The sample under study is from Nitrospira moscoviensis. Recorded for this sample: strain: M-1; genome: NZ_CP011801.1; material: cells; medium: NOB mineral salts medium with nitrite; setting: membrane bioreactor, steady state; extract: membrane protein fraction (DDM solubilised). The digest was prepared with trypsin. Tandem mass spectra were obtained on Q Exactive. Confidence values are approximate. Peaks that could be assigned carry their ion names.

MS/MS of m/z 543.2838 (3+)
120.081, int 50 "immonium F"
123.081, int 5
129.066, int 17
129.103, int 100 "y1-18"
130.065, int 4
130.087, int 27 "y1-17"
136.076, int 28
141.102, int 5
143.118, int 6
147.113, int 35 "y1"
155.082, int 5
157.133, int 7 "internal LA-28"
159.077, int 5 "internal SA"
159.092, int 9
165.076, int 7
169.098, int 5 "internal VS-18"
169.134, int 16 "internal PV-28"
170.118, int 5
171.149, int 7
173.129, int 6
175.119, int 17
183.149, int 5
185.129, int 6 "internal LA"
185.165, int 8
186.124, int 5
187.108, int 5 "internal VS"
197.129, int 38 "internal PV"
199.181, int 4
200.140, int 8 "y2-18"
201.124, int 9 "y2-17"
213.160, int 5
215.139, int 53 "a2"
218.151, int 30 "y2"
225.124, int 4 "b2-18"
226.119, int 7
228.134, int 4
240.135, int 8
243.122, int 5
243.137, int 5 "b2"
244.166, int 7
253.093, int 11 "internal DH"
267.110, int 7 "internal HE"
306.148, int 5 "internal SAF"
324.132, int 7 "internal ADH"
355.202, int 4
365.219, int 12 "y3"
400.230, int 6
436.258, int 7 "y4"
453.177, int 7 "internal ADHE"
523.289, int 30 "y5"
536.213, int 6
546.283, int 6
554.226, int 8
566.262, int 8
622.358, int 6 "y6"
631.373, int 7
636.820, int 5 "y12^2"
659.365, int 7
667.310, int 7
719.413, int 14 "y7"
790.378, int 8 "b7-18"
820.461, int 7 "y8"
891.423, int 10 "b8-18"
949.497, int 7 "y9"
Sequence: EILADHETPVSAFAK - 99%
Modifications: none | Theoretical neutral mass: 1626.8253 Da | Error: +2.6 ppm | Species: Nitrospira moscoviensis | Neutral mass: 1626.830 Da | Residues the ladder does not order: E1-I2, A4-H6